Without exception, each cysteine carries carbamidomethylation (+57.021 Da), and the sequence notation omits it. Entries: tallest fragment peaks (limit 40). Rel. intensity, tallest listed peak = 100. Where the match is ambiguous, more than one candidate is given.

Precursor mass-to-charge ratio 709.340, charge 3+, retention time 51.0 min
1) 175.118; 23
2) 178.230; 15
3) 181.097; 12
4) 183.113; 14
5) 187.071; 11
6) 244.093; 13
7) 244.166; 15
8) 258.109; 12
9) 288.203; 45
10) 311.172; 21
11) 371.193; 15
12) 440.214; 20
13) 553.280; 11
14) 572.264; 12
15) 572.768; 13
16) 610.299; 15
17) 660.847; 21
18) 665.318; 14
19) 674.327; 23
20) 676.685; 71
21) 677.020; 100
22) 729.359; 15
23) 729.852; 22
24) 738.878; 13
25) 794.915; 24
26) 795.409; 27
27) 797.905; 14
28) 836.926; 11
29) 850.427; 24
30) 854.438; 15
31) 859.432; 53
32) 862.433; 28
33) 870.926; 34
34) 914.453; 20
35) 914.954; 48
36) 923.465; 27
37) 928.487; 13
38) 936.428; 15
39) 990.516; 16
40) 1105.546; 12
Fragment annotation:
862.433 → y7
990.516 → y8
1105.546 → y9
553.280 → y9(2+)
794.915 → y13(2+)
859.432 → y14(2+)
923.465 → y15(2+)
729.359 → y12-H2O(2+)
729.852 → y12-NH3(2+)
850.427 → y14-H2O(2+)
914.453 → y15-H2O(2+)
914.954 → y15-NH3(2+)
183.113 → b2-H3PO4
311.172 → b3-H3PO4
440.214 → b4-H3PO4
676.685 → parent-H3PO4(3+)
258.109 → int. QE
371.193 → int. IQE
677.020 → parent-H3PO4(3+)+i
Putative IDs:
#1 S[+79.9663]IQEIQELDKDDESLRK, probable
Modified residues: phosphorylation on S1
Formula: C85H145N24O37P
Monoisotopic mass: 2124.9940 Da
Matched intensity: 60%
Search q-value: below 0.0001
Protein match: Rho GDP-dissociation inhibitor 1 (Arhgdia, Q99PT1)
Residues the ladder does not order: S1-I2, I5-L8, D11-K17

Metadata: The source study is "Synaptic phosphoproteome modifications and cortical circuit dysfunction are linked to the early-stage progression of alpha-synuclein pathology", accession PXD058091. Source species: Mus musculus. Sample conditions: strain: C57; material: sensorimotor cortex homogenate; treatment: monomeric alpha-synuclein (control); time: 3 months post-injection; extract: phosphopeptide enrichment (PolyMAC). Cleavage enzyme: trypsin. Fragment spectra were generated by HCD and measured on Orbitrap Fusion Lumos.